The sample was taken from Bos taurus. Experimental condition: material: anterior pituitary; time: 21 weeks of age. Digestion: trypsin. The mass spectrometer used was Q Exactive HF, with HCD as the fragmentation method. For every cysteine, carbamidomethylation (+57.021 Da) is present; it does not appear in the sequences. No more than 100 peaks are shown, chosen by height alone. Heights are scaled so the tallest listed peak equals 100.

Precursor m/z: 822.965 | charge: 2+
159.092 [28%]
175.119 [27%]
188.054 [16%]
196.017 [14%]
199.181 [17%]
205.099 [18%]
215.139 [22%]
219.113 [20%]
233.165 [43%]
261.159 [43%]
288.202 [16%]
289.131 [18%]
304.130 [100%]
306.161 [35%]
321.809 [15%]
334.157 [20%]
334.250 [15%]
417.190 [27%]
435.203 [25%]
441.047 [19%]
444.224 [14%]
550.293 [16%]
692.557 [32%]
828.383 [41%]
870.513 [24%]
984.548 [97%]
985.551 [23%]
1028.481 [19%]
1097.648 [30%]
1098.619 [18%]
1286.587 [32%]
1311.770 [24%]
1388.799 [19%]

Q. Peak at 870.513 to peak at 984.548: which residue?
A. The residue matching the gap of 114.035 is asparagine (N), residue mass 114.043.

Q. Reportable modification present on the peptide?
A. The answer is no.

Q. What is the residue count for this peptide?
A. It has 14 residues.

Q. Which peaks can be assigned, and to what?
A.
mz,ion
159.092,W immonium
175.119,y1
288.202,y2
306.161,a2
334.157,b2
417.190,b3-H2O
435.203,b3
870.513,y8
984.548,y9
985.551,y9 13C
1097.648,y10
1311.770,y12

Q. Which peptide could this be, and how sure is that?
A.
1. WFTLINGQGQVLLR (99%)

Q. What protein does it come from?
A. Extended synaptotagmin-1 (ESYT1, A0AAF6DMB5), residues 907 to 920.

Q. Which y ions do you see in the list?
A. y1, y2, y8, y9, y10 and y12.

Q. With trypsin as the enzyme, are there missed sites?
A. Zero missed sites.